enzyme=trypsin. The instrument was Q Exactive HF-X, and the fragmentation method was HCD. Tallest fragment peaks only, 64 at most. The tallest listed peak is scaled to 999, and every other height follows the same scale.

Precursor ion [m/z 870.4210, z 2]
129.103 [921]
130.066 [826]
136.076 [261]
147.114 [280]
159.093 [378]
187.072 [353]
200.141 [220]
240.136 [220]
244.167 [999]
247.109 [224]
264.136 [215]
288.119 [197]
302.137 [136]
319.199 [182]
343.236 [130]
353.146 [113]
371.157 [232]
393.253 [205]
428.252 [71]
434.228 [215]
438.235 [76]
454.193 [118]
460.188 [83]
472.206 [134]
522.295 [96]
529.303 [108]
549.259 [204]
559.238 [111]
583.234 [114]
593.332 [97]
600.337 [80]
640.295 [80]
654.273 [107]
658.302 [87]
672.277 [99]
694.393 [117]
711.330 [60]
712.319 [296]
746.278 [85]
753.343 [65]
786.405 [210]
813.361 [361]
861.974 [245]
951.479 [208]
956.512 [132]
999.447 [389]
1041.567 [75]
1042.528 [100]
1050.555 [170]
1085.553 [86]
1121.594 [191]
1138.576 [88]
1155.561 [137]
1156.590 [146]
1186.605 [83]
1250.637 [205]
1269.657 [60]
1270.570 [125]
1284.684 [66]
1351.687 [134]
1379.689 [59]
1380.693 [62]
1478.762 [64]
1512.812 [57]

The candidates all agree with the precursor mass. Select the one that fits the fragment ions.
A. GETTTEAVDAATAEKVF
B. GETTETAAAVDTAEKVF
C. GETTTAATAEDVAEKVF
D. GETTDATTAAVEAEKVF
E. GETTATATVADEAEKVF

A

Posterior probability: 0.99
Annotated peaks: {"187.072": "b2", "371.157": "b4-H2O", "951.479": "y9", "393.253": "y3", "1250.637": "y12", "288.119": "b3", "1121.594": "y11", "1050.555": "y10", "1351.687": "y13", "472.206": "b5-H2O", "694.393": "y6", "672.277": "b7-H2O", "593.332": "y5", "522.295": "y4"}